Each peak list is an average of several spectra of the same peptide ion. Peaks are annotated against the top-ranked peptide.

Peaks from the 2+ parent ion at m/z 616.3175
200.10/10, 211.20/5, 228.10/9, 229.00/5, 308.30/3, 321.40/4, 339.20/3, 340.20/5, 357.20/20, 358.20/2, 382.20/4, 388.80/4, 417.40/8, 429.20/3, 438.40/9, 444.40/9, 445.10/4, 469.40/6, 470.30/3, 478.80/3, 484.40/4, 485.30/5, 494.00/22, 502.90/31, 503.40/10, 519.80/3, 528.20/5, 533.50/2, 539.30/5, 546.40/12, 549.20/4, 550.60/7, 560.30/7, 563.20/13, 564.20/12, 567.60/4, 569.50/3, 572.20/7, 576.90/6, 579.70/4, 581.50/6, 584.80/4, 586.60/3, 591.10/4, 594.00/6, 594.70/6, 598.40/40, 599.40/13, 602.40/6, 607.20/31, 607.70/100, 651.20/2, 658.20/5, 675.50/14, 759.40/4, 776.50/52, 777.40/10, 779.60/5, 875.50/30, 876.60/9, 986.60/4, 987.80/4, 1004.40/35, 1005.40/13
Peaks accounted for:
417.40,y(3) +NKR
546.40,y(4) +E
675.50,y(5) +E
776.50,y(6) +T
875.50,y(7) +V
1004.40,y(8) +E
502.90,y(8)²⁺
228.10,b(2) +NI
357.20,b(3) +E
759.40,y(6)-NH3
986.60,y(8)-H2O
494.00,y(8)-H2O²⁺
211.20,b(2)-NH3
339.20,b(3)-H2O
340.20,b(3)-NH3
539.30,b(5)-H2O
200.10,a(2)
438.40,b(4)-H2O or y(7)²⁺
607.70,parent-H2O²⁺
358.20,b(3) 13C
777.40,y(6) 13C
876.60,y(7) 13C
1005.40,y(8) 13C
Possible sequences:
#1 NIEVTEENKR	0.99
Calculated mass: 1230.6204 Da
Matched intensity: 60%
Cleavages seen: 6 of 9
Protein: E3 ubiquitin-protein ligase pub1 (pub1, Q92462)
Stretches of unproven order: N1-I2, N8-R10

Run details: Organism of origin: Schizosaccharomyces pombe. Note that fragmentation was by CID. MS2 resolution: low (0.5 m/z tolerance).